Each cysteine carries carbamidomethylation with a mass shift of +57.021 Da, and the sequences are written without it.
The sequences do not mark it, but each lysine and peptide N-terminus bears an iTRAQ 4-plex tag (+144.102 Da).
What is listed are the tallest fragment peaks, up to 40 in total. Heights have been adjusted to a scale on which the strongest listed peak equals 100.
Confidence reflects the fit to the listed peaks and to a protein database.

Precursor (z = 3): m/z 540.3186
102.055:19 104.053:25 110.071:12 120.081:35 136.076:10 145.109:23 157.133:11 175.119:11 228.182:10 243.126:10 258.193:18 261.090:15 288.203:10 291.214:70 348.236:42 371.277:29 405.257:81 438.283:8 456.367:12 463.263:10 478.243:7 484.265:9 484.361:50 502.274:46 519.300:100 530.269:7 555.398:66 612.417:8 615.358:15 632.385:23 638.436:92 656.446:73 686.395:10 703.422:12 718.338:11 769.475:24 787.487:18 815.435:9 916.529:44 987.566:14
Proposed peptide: LLLATMEALNGGK (confident)
Mods: only the fixed ones | Calculated mass: 1617.9367 Da | Bond coverage: 12 of 12 | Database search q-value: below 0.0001
Peak assignments:
102.055 19 immonium E
104.053 25 immonium M
110.071 12 n/a
120.081 35 n/a
136.076 10 n/a
145.109 23 cleaved tag
157.133 11 n/a
175.119 11 n/a
228.182 10 n/a
243.126 10 n/a
258.193 18 b1
261.090 15 internal-ME
288.203 10 n/a
291.214 70 y1
348.236 42 y2
371.277 29 b2
405.257 81 y3
438.283 8 n/a
456.367 12 a3
463.263 10 n/a
478.243 7 n/a
484.265 9 n/a
484.361 50 b3
502.274 46 y4-NH3
519.300 100 y4
530.269 7 n/a
555.398 66 b4
612.417 8 n/a
615.358 15 y5-NH3
632.385 23 y5
638.436 92 b5-H2O
656.446 73 b5
686.395 10 y6-NH3
703.422 12 y6
718.338 11 n/a
769.475 24 b6-H2O
787.487 18 b6
815.435 9 y7-NH3
916.529 44 b7
987.566 14 b8

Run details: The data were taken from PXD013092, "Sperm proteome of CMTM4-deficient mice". The sample originates from Mus musculus. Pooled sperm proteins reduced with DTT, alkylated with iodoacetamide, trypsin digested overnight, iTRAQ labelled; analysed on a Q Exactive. enzyme=trypsin. Spectra were acquired on Q Exactive.